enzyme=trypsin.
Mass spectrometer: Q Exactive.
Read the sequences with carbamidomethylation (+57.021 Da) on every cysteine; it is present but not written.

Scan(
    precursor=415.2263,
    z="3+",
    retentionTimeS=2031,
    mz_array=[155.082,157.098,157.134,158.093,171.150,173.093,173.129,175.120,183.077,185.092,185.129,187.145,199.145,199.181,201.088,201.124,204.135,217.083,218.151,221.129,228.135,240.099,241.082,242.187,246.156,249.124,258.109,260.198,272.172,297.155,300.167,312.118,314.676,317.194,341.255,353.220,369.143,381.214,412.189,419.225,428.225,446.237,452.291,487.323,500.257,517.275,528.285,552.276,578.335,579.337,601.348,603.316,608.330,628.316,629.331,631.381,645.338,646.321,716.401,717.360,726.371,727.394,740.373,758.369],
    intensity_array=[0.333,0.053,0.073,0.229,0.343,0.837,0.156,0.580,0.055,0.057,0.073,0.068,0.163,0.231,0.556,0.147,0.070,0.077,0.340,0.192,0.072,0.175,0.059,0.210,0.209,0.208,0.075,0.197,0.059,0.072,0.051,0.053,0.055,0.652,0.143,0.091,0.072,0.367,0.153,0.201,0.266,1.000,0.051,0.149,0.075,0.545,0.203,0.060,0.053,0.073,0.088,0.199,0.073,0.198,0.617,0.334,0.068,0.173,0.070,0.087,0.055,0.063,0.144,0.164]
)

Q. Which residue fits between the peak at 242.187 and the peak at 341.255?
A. A difference of 99.068 is observed; it matches valine (V), residue mass 99.068.

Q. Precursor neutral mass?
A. Multiplying (m/z − 1.00728) by 3 gives a neutral mass of 1242.657 Da.

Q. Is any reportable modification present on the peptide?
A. None.

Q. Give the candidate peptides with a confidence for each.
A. LKVEQEAEAAR (0.99)

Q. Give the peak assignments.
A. y1-NH3 at 158.09, y1 at 175.12, b2 at 242.19, y2 at 246.16, y3-NH3 at 300.17, y3 at 317.19, b3 at 341.26, y4-H2O at 428.23, y4 at 446.24, b4-H2O at 452.29, y5 at 517.28, y6 at 646.32, b6 at 727.39

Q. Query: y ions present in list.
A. y1, y2, y3, y4, y5 and y6.

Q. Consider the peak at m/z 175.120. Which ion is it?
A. Identity of m/z 175.120: y1 - the last residue (R), charge 1+.

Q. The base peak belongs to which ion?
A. m/z 446.237, ion y4, the last 4 residues (EAAR), charge 1+.